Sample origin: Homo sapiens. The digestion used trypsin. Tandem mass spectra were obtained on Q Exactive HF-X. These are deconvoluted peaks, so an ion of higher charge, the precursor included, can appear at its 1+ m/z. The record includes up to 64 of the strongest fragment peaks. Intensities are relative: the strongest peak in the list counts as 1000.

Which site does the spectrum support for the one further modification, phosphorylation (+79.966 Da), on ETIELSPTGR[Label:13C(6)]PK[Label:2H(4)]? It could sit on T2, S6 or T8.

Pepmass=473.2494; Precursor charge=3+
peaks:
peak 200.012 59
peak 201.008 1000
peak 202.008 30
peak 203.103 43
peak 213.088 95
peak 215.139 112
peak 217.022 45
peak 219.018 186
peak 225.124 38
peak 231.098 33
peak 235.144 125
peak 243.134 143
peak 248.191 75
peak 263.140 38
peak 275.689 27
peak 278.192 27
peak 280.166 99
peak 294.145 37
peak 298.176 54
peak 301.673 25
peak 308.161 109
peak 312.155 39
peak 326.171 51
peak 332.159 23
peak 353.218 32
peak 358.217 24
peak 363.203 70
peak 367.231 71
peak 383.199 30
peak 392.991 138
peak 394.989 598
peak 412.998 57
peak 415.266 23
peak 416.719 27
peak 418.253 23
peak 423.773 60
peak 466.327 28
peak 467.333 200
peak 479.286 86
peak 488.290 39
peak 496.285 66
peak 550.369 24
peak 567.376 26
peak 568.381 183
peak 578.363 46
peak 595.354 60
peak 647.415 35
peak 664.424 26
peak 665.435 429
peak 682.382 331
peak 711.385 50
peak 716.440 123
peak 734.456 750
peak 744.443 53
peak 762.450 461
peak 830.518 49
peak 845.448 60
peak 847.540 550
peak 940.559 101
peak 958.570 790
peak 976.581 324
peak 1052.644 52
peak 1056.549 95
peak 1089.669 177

Assigned site S6: ETIELS[Phospho]PTGR[Label:13C(6)]PK[Label:2H(4)]. Evidence: y5 at 568.381 and y6 at 665.435. Fits S6. Does not fit T8. What is seen for b2 at 231.098 and y7^2 at 416.719 fits S6 and does not fit T2.

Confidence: 0.99
Ion assignments: a2 203.103; b2-H2O 213.088; b2 231.098; y2 248.191; y5-H2O^2 275.689; b3-H2O 326.171; y7^2 416.719; int(PTGR[Label:13C(6)]) 418.253; y4 467.333; y5-H2O 550.369; y5 568.381; y6 665.435; y7-H3PO4 734.456; y8-H3PO4 847.540; y9-H3PO4 976.581; y9-H2O 1056.549; y10-H3PO4 1089.669